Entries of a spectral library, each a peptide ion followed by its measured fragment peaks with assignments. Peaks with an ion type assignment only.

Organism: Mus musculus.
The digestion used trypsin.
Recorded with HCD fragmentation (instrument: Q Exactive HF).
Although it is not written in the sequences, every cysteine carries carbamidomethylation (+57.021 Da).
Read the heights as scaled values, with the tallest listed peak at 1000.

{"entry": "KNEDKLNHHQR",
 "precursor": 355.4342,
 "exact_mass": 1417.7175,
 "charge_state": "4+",
 "mzs": [158.092,175.119,220.621,226.117,289.151,303.177,337.661,346.171,402.714,440.235,577.296,691.338],
 "intensities": [212,1000,258,233,192,403,124,192,114,425,136,142],
 "assignment": ["y1-NH3","y1","y3^2+","b2-NH3","y4^2+","y2","y5-NH3^2+","y5^2+","y6^2+","y3","y4","y5"]}
Conf.: firm

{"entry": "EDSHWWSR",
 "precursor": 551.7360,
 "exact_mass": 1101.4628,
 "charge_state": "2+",
 "mzs": [158.092,159.091,175.118,217.080,227.066,245.074,245.123,262.150,386.186,429.702,441.171,448.229,451.156,469.164,542.728,634.308,771.363,858.398],
 "intensities": [127,314,542,77,89,61,76,251,241,115,99,586,210,88,157,1000,136,134],
 "assignment": ["y1-NH3","imm(W)","y1","a2","b2-H2O","b2","y2-NH3","y2","y5^2+","y6^2+","a4","y3","b4-H2O","b4","prec-H2O^2+","y4","y5","y6"]}
Conf.: firm

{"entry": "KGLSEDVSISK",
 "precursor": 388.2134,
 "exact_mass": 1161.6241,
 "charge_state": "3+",
 "mzs": [129.102,130.086,147.113,169.097,186.123,216.134,234.144,258.144,299.207,332.108,347.229,368.229,386.239,434.260,497.269,515.281,533.333,612.297,630.308],
 "intensities": [1000,376,552,73,122,161,767,56,100,58,153,169,99,494,62,120,68,72,522],
 "assignment": ["y1-H2O","y1-NH3","y1","b2-NH3","b2","y2-H2O","y2","b5^2+","b3","int. SED","y3","b4-H2O","b4","y4","b5-H2O","b5","y5","b6-H2O","b6"]}
Conf.: firm

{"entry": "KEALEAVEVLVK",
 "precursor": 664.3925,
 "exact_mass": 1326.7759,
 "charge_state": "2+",
 "mzs": [129.102,130.086,147.113,240.133,246.181,258.144,311.171,312.153,329.182,359.263,458.333,587.375,642.351,741.419,757.479,870.456,886.525,969.526,999.607,1070.643,1082.609,1199.686],
 "intensities": [1000,336,542,306,224,202,78,79,134,130,98,72,80,87,108,268,166,236,77,194,120,127],
 "assignment": ["y1-H2O","y1-NH3","y1","b2-H2O","y2","b2","b3-H2O","b3-NH3","b3","y3","y4","y5","b6","b7","y7","b8","y8","b9","y9","y10","b10","y11"]}
Conf.: firm

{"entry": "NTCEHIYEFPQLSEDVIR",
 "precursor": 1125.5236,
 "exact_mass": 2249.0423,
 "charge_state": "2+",
 "mzs": [120.080,133.043,136.075,175.118,188.102,216.097,223.155,226.117,251.149,267.106,358.114,376.123,380.191,387.270,427.138,502.296,505.167,614.232,624.217,625.202,642.227,670.301,718.370,727.316,738.292,755.311,918.370,1047.414,1056.565,1194.487,1203.631,1332.670,1495.738,1608.815,1745.859,1746.874],
 "intensities": [78,129,109,283,33,123,132,70,110,127,34,82,33,315,125,101,117,305,46,159,849,32,135,174,41,432,163,203,773,155,419,367,1000,368,83,106],
 "assignment": ["imm(F)","imm(C(cam))","imm(Y)","y1","a2","b2","int. HI-CO","int. PQ","int. HI","int. EH","b3-H2O","b3","int. EHI","y3","int. CEH","y4","b4","a5","b5-H2O","b5-NH3","b5","int. PQLSED","y6","a6","b6-NH3","b6","b7","b8","y9","b9","y10","y11","y12","y13","y14","y14 isotope"]}
Conf.: firm